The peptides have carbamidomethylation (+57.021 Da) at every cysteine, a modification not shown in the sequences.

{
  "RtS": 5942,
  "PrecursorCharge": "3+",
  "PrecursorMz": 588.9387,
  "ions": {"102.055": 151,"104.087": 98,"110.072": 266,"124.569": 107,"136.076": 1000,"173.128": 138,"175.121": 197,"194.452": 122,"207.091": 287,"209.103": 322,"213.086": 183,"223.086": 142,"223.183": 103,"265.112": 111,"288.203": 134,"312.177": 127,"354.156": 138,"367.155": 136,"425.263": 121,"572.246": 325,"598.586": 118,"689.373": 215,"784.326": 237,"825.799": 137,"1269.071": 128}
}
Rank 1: HAYAEPDYETYLHR
Posterior probability: 0.99
Mods: none; Calculated mass: 1763.7903 Da; Mass error: +2.2 ppm; Share of listed intensity explained: 65%; Bond coverage: 7 of 13; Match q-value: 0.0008; Observed mass: 1763.794 Da
Explained peaks: imm(E) (102.055); imm(H) (110.072); imm(Y) (136.076); y1 (175.121); b2 (209.103); internal PD (213.086); y2 (312.177); b3-H2O (354.156); y3 (425.263); b5 (572.246); y5 (689.373); b7 (784.326)

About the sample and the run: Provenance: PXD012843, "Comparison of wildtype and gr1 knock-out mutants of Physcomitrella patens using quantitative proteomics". The specimen is from Physcomitrium patens. The proteins were cleaved with trypsin. Acquired on Q Exactive with HCD.